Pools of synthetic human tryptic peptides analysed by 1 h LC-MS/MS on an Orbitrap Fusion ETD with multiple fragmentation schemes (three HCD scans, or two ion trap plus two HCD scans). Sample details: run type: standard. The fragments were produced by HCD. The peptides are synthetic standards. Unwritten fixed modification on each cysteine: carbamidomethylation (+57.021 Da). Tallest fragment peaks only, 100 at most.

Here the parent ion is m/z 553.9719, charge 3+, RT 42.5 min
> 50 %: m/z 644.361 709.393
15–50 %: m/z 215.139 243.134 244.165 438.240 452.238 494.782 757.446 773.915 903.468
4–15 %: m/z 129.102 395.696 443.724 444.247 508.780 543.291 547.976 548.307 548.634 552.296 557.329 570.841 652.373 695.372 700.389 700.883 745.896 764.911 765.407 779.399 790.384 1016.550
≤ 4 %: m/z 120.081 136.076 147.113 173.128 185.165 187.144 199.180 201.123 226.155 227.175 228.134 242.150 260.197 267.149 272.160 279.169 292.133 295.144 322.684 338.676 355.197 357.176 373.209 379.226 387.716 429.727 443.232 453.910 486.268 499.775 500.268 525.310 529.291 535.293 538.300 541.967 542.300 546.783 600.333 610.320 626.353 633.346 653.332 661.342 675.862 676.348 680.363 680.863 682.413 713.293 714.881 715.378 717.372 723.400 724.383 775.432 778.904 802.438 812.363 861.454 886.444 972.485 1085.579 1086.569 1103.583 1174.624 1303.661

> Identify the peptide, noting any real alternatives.
- LENYRNLLSLAEPK	0.99

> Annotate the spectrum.
y1-H2O 129.102, Y immonium 136.076, y1 147.113, internal LS-CO 173.128, internal LL-CO 199.180, internal LS 201.123, a2 215.139, y2-H2O 226.155, internal LL 227.175, internal NL 228.134, b2 243.134, y2 244.165, internal SLA 272.160, y5 2+ 279.169, y6 2+ 322.684, b5 2+ 338.676, y3-H2O 355.197, b3 357.176, y3 373.209, y7 2+ 379.226, b6 2+ 395.696, b7-H2O 2+ 443.232, b7-NH3 2+ 443.724, y4 444.247, b7 2+ 452.238, b8-H2O 2+ 499.775, b8-NH3 2+ 500.268, b8 2+ 508.780, b9-H2O 2+ 543.291, b9 2+ 552.296, y5 557.329, y10 2+ 570.841, y6-H2O 626.353, y6 644.361, y11 2+ 652.373, y12-H2O 2+ 700.389, y12-NH3 2+ 700.883, y12 2+ 709.393, y7 757.446, y13-H2O 2+ 764.911, y13-NH3 2+ 765.407, y13 2+ 773.915, b6 790.384, b7-NH3 886.444, b7 903.468, b8 1016.550, b9-H2O 1085.579, b9 1103.583

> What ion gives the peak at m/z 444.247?
At m/z 444.247 the ion is y4, which denotes the last 4 residues (AEPK), charge 1+.

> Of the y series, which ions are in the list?
y1, y2, y3, y4, y5, y6, y7, y10, y11, y12 and y13.